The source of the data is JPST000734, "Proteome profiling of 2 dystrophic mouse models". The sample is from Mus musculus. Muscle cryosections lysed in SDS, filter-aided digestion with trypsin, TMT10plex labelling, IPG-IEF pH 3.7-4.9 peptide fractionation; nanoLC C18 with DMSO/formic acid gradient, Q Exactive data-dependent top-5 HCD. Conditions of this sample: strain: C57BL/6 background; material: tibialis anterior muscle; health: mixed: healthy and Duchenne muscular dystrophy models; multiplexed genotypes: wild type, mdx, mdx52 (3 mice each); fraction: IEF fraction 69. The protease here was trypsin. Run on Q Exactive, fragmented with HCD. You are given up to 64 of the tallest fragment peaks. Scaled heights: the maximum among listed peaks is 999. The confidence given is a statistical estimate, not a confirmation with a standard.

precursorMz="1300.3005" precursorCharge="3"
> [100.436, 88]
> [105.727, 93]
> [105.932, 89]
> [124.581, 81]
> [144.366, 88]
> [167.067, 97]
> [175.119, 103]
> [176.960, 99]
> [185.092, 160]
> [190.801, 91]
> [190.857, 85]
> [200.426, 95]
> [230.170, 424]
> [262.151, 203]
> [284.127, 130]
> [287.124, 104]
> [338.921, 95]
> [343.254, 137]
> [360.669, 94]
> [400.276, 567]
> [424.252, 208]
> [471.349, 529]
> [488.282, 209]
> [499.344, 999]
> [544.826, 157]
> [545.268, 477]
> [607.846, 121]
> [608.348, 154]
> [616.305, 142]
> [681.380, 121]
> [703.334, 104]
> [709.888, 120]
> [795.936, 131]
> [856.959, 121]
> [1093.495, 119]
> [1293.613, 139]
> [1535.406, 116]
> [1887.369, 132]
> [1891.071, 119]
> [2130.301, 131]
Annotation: 175.12 y1, 262.15 y2, 545.27 y5, 616.31 y6, 703.33 y7, 343.25 b1, 400.28 b2, 499.34 b3, 424.25 b6^2, 488.28 b7^2, 544.83 b8^2, 607.85 b10-18^2, 471.35 a3, 185.09 internal PS, 284.13 internal PGE, 230.17 whole tag, 608.35 b10-18^2 13C
Candidate: (+229.16)-LGVPHNQLGSQTGATTPSAESLGSEASGTSGSSAPGESR, 90%
Modified residues: a TMT 6/10/11-plex tag on the N-terminus
Monoisotopic mass: 3897.8779 Da
Precursor error: +0.4 ppm
Backbone bonds with an ion: 11 of 38
Protein: Striated muscle-specific serine/threonine-protein kinase (Speg, Q62407)
Organism: Mus musculus
Precursor neutral mass: 3897.880 Da